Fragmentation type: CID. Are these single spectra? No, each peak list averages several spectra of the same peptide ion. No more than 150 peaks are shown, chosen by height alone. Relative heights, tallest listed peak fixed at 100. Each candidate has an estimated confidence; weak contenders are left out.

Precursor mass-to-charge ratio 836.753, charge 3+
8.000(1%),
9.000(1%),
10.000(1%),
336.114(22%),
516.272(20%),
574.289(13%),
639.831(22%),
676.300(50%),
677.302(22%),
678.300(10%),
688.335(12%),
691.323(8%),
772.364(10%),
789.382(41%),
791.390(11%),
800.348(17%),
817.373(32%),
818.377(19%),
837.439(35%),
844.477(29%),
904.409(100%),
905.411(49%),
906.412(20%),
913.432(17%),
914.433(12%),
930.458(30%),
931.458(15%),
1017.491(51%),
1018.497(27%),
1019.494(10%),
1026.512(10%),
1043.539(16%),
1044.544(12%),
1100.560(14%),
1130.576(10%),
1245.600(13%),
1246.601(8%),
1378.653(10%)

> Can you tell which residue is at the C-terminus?
K, that is, lysine.

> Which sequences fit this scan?
LFNQANEILGYDLLDLC(+57.02)TNGPK (firm)

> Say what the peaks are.
  336.114 internal GYD
  516.272 y5
  574.289 b5
  676.300 y6
  677.302 y6 isotope
  678.300 y6 2nd isotope
  688.335 b6
  772.364 y7-NH3
  789.382 y7
  800.348 b7-NH3
  817.373 b7
  818.377 b7 isotope
  904.409 y8
  905.411 y8 isotope
  906.412 y8 2nd isotope
  913.432 b8-NH3
  914.433 b8-NH3 isotope
  930.458 b8
  931.458 b8 isotope
  1017.491 y9
  1018.497 y9 isotope
  1019.494 y9 2nd isotope
  1026.512 b9-NH3
  1043.539 b9
  1044.544 b9 isotope
  1100.560 b10
  1130.576 y10
  1245.600 y11
  1246.601 y11 isotope
  1378.653 b12

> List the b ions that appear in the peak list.
b5, b6, b7, b8, b9, b10 and b12.

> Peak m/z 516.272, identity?
What appears at m/z 516.272 is y5, namely the last 5 residues (TNGPK), charge 1+.

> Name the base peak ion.
m/z 904.409 represents y8, namely the last 8 residues (DLCTNGPK), charge 1+.